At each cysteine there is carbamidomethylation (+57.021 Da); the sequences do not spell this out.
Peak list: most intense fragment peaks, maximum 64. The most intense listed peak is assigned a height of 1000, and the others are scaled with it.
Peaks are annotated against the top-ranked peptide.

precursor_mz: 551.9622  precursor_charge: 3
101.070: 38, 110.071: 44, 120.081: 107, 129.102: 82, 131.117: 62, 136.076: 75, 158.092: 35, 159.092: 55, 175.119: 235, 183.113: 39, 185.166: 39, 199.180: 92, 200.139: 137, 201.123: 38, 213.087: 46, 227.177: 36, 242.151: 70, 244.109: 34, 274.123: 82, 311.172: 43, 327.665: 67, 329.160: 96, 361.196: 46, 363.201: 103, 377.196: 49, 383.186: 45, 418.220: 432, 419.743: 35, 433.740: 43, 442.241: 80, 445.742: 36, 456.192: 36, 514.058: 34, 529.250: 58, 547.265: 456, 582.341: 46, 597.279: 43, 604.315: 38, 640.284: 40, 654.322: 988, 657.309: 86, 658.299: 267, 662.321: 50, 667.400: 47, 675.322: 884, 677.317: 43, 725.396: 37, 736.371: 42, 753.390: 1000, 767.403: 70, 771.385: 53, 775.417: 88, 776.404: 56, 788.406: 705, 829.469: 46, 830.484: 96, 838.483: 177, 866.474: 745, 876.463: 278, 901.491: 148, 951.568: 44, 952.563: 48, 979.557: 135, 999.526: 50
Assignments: 101.070 -> immonium Q; 158.092 -> y1-17; 159.092 -> immonium W; 175.119 -> y1; 199.180 -> internal LL-28; 213.087 -> internal DP; 227.177 -> internal LL; 242.151 -> internal LQ; 244.109 -> internal GW; 327.665 -> b6^2+; 329.160 -> y5-18^2+; 361.196 -> y2; 377.196 -> b7^2+; 418.220 -> y3; 433.740 -> b8^2+; 442.241 -> b4; 529.250 -> y4-18; 547.265 -> y4; 654.322 -> b6; 657.309 -> y5-18; 658.299 -> y5-17; 675.322 -> y5; 725.396 -> a7; 753.390 -> b7; 771.385 -> y6-17; 788.406 -> y6; 838.483 -> a8; 866.474 -> b8; 901.491 -> y7; 951.568 -> a9; 952.563 -> a9 iso1; 979.557 -> b9
Top candidate: AVRDPDVLLQEGWR (confidence 99%)
Modifications: none
Monoisotopic mass: 1652.8635 Da
Cleavages seen: 9 of 13
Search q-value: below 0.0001
Observed mass: 1652.865 Da
Residues whose order the peaks leave open: A1-D4, P5-D6

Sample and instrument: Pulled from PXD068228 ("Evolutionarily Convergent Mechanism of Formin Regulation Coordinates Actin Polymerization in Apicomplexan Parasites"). Material from Toxoplasma gondii ME49 was analysed. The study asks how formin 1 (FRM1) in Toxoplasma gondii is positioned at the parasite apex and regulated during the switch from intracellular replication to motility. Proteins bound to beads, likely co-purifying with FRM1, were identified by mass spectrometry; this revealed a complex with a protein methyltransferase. Recorded for this sample: strain: ME49; extract: in-gel tryptic digest. Peptides were generated by digestion with trypsin. The instrument was Orbitrap Eclipse.